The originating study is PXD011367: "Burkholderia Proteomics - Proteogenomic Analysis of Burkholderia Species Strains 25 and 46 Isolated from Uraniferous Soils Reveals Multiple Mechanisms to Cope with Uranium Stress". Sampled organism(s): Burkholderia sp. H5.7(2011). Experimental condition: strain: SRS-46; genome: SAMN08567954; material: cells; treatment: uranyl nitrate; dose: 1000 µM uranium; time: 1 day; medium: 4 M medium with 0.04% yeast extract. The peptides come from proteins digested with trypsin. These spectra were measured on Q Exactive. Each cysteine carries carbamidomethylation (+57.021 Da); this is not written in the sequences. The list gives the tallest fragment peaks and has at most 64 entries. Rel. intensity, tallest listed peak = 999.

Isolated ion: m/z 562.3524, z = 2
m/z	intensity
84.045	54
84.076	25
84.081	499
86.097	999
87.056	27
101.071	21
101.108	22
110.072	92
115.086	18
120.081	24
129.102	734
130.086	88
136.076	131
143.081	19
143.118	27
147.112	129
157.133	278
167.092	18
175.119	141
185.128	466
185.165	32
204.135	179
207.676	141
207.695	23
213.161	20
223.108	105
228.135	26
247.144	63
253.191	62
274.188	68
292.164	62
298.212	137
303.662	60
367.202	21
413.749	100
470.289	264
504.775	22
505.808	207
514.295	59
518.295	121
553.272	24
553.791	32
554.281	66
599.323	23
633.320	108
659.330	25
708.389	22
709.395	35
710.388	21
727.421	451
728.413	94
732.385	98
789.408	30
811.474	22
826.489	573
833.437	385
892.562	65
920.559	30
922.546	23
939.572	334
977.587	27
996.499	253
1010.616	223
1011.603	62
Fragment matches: imm K-NH3 (84.08), imm L/I (86.10), imm N (87.06), imm K (101.11), y1-H2O (129.10), y1-NH3 (130.09), y1 (147.11), a2 (157.13), b2 (185.13), internal IV-CO (185.17), y2 (204.14), internal IV (213.16), b3 (298.21), y8++ (413.75), y9++ (470.29), y10++ (505.81), y5 (514.30), y7-NH3 (710.39), y7 (727.42), y8 (826.49), b9 (920.56), y9-NH3 (922.55), y9 (939.57), b10 (977.59), y10 (1010.62)
Best hit: IAIVGRPNVGK
Estimated confidence: tentative
Close rivals: IALVGRPNVGK (tentative)